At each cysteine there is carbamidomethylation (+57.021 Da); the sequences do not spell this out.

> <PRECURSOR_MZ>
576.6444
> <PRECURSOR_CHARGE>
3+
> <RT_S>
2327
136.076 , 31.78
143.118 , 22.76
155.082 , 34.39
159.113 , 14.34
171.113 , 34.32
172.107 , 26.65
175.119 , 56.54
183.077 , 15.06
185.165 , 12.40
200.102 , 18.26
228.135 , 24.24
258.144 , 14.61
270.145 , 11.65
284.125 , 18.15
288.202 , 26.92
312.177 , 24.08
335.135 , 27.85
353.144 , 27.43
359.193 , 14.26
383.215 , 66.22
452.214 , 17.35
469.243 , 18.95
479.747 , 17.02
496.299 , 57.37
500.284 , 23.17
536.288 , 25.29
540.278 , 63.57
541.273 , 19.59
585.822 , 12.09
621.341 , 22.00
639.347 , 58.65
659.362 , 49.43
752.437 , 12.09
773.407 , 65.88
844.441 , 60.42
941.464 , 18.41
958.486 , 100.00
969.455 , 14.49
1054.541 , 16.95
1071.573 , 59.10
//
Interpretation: QATSVAVLNANYIAHR
Reliability: 0.99
Elemental formula: C75H122N24O23 | Theoretical neutral mass: 1726.9115 Da | Protein: Glycine dehydrogenase (decarboxylating) (gcvP, Q0RBX3) | Organism: Frankia alni | Neutral mass: 1726.911 Da
Explained peaks: 958.486 [y8]; 383.215 [y3]; 773.407 [y6]; 540.278 [b6-H2O]; 844.441 [y7]; 1071.573 [y9]; 639.347 [b7-H2O]; 496.299 [y4]; 175.119 [y1]; 659.362 [y5]; 171.113 [internal VA]; 136.076 [immonium Y]; 172.107 [a2]; 536.288 [y9^2]; 228.135 [internal LN]; 312.177 [y2]; 143.118 [internal VA-CO]; 621.341 [y11^2]; 469.243 [b5-H2O]; 941.464 [y8-NH3]; 200.102 [b2]; 284.125 [b3-NH3]; 479.747 [y8^2]; 1054.541 [y9-NH3]; 183.077 [b2-NH3]; 258.144 [internal SVA]; 359.193 [internal ATSV]; 585.822 [y10^2]; 752.437 [b8-H2O]

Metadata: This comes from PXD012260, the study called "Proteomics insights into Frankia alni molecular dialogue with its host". Organism(s): Frankia alni ACN14a. Sample details: strain: ACN14a. The digestion used trypsin. Mass spectrometer used: Q Exactive.